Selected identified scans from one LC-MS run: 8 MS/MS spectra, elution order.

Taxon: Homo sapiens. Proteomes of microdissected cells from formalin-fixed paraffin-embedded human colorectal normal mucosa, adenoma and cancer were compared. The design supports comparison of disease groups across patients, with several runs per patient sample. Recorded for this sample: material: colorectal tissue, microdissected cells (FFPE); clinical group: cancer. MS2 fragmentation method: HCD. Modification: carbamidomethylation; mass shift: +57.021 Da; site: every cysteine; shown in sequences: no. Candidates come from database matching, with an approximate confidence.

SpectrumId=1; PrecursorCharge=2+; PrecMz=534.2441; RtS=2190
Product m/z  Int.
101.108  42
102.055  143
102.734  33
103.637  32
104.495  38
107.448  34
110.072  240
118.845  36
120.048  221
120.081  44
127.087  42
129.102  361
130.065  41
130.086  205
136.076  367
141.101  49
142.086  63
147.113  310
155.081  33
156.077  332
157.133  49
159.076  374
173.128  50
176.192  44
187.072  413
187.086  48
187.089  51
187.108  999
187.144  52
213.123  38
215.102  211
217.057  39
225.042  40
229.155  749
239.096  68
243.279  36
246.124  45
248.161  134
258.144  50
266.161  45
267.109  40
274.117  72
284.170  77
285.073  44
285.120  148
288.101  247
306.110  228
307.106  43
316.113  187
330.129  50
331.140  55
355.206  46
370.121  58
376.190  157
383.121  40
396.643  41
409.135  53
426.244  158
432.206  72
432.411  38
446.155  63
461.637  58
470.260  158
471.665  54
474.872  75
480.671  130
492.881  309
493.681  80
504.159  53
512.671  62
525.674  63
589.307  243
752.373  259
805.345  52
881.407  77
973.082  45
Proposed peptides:
1. DAEYYAAHK (high, 99%)
Modifications: none
Elemental formula: C48H66N12O16
Cleavages seen: 7 of 8
Order not fixed by the main ion series: D1-A2
Peak assignments: {"immonium K": 101.108, "immonium E": 102.055, "immonium H": 110.072, "y1-H2O": 129.102, "y1-NH3": 130.086, "immonium Y": 136.076, "y1": 147.113, "a2": 159.076, "b2": 187.072, "y2-H2O": 266.161, "y2": 284.170, "b3": 316.113, "y3": 355.206, "y4": 426.244, "y7-H2O^2": 432.206, "y5": 589.307, "y6": 752.373, "y7": 881.407}

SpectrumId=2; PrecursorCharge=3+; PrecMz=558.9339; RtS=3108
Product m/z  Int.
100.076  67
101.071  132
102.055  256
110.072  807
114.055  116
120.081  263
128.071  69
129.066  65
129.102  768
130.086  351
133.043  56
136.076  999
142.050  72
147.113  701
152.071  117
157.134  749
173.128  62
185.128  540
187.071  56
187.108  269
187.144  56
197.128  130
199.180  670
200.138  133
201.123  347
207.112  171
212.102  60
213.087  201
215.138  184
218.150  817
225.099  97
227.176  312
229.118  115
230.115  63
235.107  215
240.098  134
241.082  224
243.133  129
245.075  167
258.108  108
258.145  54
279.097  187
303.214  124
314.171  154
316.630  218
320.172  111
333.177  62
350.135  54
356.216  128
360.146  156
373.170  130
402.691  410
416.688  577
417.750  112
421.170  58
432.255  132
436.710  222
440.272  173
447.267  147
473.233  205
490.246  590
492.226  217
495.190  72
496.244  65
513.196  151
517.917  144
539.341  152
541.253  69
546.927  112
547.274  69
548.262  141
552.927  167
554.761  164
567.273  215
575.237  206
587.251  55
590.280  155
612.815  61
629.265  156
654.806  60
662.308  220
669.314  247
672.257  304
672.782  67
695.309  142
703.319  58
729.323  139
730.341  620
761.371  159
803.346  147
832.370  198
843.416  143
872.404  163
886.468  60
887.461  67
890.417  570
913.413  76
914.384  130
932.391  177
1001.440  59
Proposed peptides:
1. LSHGEGNHIYAYDAK (high, 99%)
Modifications: none
Elemental formula: C74H107N21O24
Cleavages seen: 10 of 14
Order not fixed by the main ion series: L1-S2, G4-N7
Peak assignments: {"immonium E": 102.055, "immonium H": 110.072, "y1-H2O": 129.102, "y1-NH3": 130.086, "immonium Y": 136.076, "y1": 147.113, "a2": 173.128, "y2-H2O": 200.138, "b2": 201.123, "y2": 218.150, "b3-H2O": 320.172, "y3": 333.177, "internal-AYD": 350.135, "b8^2": 416.688, "internal-AYDA": 421.170, "b9^2": 473.233, "y13^3": 492.226, "y4": 496.244, "internal-YAYD": 513.196, "precursor-H2O^3": 552.927, "b10^2": 554.761, "y5": 567.273, "b11^2": 590.280, "y12^2": 669.314, "b7": 695.309, "b13^2": 729.323, "y6": 730.341, "b8": 832.370, "y7": 843.416}
Probably mixed in: LIEVDDERK (2+, m/z 558.80): b2 227.176, y2 303.214, b3 356.216, y3 432.255, y5 662.308, y7 890.417

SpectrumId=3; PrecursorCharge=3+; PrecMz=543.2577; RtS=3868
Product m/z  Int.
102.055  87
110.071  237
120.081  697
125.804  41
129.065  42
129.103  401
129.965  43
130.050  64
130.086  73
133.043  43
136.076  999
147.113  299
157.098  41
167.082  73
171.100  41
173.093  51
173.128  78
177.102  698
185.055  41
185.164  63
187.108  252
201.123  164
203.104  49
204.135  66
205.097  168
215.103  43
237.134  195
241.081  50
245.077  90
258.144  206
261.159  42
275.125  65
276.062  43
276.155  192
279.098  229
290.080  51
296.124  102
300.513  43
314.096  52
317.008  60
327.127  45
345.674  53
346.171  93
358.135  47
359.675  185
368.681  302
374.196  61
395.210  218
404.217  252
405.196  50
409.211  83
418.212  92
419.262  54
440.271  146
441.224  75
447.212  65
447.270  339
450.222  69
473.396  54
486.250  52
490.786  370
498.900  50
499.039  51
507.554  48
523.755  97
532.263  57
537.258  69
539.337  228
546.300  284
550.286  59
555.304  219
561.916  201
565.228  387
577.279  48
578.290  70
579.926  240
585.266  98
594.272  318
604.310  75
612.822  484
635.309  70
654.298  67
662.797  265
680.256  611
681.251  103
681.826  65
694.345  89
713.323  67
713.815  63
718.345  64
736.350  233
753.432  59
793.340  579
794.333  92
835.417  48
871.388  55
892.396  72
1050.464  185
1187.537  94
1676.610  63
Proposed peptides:
1. GFVHHGTVLDCEEK (high, 99%)
Modifications: only the fixed ones
Elemental formula: C70H106N20O23S
Cleavages seen: 12 of 13
Order not fixed by the main ion series: G1-F2
Peak assignments: {"immonium E": 102.055, "immonium H": 110.071, "immonium F": 120.081, "y1-H2O": 129.103, "y1-NH3": 130.086, "immonium C(cam)": 133.043, "y1": 147.113, "internal-TV-CO": 173.128, "a2": 177.102, "internal-TV": 201.123, "y3^2": 203.104, "b2": 205.097, "internal-VH": 237.134, "y2-H2O": 258.144, "internal-HH": 275.125, "internal-DC": 276.062, "y2": 276.155, "internal-CE": 290.080, "b7-H2O^2": 359.675, "b7^2": 368.681, "internal-VHH": 374.196, "y3": 405.196, "b8-H2O^2": 409.211, "b8^2": 418.212, "b4": 441.224, "b10^2": 532.263, "precursor-H2O^3": 537.258, "a5": 550.286, "y4": 565.228, "b5": 578.290, "y10-H2O^2": 585.266, "y10^2": 594.272, "b6": 635.309, "y11-NH3^2": 654.298, "y11^2": 662.797, "y5": 680.256, "b7-H2O": 718.345, "b7": 736.350, "y6": 793.340, "b8": 835.417, "y7": 892.396, "y9": 1050.464, "y10": 1187.537}

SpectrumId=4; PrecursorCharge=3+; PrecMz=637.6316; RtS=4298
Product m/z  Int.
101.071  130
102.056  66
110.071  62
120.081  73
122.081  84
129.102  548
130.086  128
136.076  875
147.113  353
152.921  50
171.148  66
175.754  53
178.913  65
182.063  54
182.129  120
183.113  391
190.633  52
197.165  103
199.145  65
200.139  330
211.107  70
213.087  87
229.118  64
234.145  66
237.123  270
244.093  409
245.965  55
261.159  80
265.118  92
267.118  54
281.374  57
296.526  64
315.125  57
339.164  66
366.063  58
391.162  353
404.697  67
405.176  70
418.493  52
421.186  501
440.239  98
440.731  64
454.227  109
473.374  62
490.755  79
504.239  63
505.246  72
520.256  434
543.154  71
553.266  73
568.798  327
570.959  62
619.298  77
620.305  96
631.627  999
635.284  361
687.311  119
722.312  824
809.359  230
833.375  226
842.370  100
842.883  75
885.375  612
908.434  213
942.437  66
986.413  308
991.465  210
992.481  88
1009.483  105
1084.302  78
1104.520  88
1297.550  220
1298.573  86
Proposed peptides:
1. EPLCDFQLVSSN(+0.98)VCNK (fairly high, 90%)
Modifications: deamidation on N12
Elemental formula: C80H127N21O29S2
Cleavages seen: 8 of 15
Order not fixed by the main ion series: E1-P2, L3-V9
Peak assignments: {"immonium Q": 101.071, "a1": 102.056, "immonium F": 120.081, "y1-H2O": 129.102, "y1-NH3": 130.086, "y1": 147.113, "y2": 261.159, "internal-DFQ": 391.162, "y7^2": 405.176, "y3": 421.186, "y4": 520.256, "precursor-H2O^3": 631.627, "y5": 635.284, "y6": 722.312, "y7": 809.359, "y14^2": 842.883, "b8-NH3": 986.413}

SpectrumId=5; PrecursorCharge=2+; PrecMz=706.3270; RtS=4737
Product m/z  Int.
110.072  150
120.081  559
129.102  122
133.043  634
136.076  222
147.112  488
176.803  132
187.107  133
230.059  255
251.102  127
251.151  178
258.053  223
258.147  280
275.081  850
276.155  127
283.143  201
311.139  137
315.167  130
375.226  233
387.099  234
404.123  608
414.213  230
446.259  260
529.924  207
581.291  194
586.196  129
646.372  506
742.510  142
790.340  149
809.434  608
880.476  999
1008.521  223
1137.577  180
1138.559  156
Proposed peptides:
1. CNEQAYSLAVEK (fairly high, 90%)
Modifications: only the fixed ones
Elemental formula: C59H94N16O22S
Cleavages seen: 9 of 11
Order not fixed by the main ion series: C1-N2, S7-L8
Peak assignments: {"y1-H2O": 129.102, "a1": 133.043, "immonium Y": 136.076, "y1": 147.112, "internal-YS": 251.102, "b2-NH3": 258.053, "y2-H2O": 258.147, "b2": 275.081, "y2": 276.155, "y3": 375.226, "b3-NH3": 387.099, "b3": 404.123, "y4": 446.259, "b5-NH3": 586.196, "y6": 646.372, "y7": 809.434, "y8": 880.476, "y9": 1008.521, "y10": 1137.577}

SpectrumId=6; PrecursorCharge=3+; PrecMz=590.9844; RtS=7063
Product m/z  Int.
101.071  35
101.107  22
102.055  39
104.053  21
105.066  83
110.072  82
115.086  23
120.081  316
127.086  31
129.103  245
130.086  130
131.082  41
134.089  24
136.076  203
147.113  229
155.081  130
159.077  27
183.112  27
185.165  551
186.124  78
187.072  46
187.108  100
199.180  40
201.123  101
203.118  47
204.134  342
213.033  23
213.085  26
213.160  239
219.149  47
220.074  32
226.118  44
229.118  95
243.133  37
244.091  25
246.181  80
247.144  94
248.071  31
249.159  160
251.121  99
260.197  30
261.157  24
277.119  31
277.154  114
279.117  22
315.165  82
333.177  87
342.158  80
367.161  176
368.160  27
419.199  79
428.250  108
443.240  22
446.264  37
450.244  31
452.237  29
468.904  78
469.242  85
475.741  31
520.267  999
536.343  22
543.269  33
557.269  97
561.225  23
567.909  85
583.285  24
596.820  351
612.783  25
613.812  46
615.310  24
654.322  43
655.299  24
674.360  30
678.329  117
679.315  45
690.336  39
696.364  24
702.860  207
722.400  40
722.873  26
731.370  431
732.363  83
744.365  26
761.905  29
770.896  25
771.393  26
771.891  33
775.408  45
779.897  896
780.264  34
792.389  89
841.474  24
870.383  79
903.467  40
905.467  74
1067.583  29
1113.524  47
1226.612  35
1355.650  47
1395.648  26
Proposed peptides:
1. VLPGPDQRADLYLEGK (high, 99%)
Modifications: none
Elemental formula: C79H127N21O25
Cleavages seen: 8 of 15
Order not fixed by the main ion series: V1-L2, P5-D6, Q7-Y12
Peak assignments: {"immonium Q": 101.071, "immonium K": 101.107, "immonium E": 102.055, "internal-PG-CO": 127.086, "y1-H2O": 129.103, "y1-NH3": 130.086, "immonium Y": 136.076, "y1": 147.113, "internal-PG": 155.081, "internal-AD-CO": 159.077, "a2": 185.165, "y2-H2O": 186.124, "internal-AD": 187.072, "y2-NH3": 187.108, "internal-DL-CO": 201.123, "y2": 204.134, "internal-PD": 213.085, "b2": 213.160, "internal-DL": 229.118, "internal-LE": 243.133, "internal-DQ": 244.091, "internal-LY-CO": 249.159, "internal-LY": 277.154, "y3-H2O": 315.165, "y3": 333.177, "internal-PGPD": 367.161, "y4-H2O": 428.250, "y4": 446.264, "y14^3": 520.267, "y10^2": 596.820, "y12^2": 702.860, "y13^2": 731.370, "y14-H2O^2": 770.896, "y14-H2O^2 M+1": 771.393, "y14-H2O^2 M+2": 771.891, "b14-H2O^2": 775.408, "y14^2": 779.897}

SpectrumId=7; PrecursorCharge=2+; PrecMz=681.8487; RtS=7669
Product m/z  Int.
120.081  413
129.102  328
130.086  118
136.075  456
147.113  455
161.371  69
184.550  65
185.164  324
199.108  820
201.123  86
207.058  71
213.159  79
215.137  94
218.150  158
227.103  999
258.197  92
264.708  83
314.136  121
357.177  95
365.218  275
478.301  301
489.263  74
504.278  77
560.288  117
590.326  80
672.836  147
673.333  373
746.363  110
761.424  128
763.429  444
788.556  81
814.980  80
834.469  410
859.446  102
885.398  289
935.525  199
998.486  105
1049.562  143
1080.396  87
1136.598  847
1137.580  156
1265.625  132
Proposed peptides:
1. PESNTAGLDIFAK (high, 99%)
Modifications: none
Elemental formula: C60H95N15O21
Cleavages seen: 10 of 12
Order not fixed by the main ion series: G7-D9
Peak assignments: {"immonium F": 120.081, "y1-H2O": 129.102, "y1-NH3": 130.086, "y1": 147.113, "a2": 199.108, "y2-NH3": 201.123, "y2": 218.150, "b2": 227.103, "b3": 314.136, "internal-AGLD": 357.177, "y3": 365.218, "y4": 478.301, "y11-NH3^2": 560.288, "precursor-H2O^2": 672.836, "precursor-NH3^2": 673.333, "y7": 763.429, "y8": 834.469, "b9": 885.398, "y9": 935.525, "b10": 998.486, "y10": 1049.562, "y11": 1136.598, "y12": 1265.625}

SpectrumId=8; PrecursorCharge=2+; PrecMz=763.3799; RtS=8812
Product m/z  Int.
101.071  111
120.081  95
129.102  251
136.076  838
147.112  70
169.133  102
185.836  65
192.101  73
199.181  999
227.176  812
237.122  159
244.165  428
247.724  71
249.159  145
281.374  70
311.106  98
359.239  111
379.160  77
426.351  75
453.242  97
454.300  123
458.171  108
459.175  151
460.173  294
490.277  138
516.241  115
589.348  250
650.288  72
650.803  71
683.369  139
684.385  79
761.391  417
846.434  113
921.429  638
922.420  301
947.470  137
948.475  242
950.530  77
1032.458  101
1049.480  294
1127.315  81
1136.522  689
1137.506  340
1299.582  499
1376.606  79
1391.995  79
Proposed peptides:
1. ILYSQCGDVMRAL (high, 99%)
Modifications: only the fixed ones
Elemental formula: C65H108N18O20S2
Cleavages seen: 8 of 12
Order not fixed by the main ion series: G7-D8, R11-L13
Peak assignments: {"immonium Q": 101.071, "immonium Y": 136.076, "a2": 199.181, "b2": 227.176, "y3": 359.239, "internal-YSQ": 379.160, "y4": 490.277, "y9-H2O^2": 516.241, "y5": 589.348, "y11^2": 650.288, "y7": 761.391, "y8": 921.429, "y9-NH3": 1032.458, "y9": 1049.480, "y10": 1136.522, "y11": 1299.582}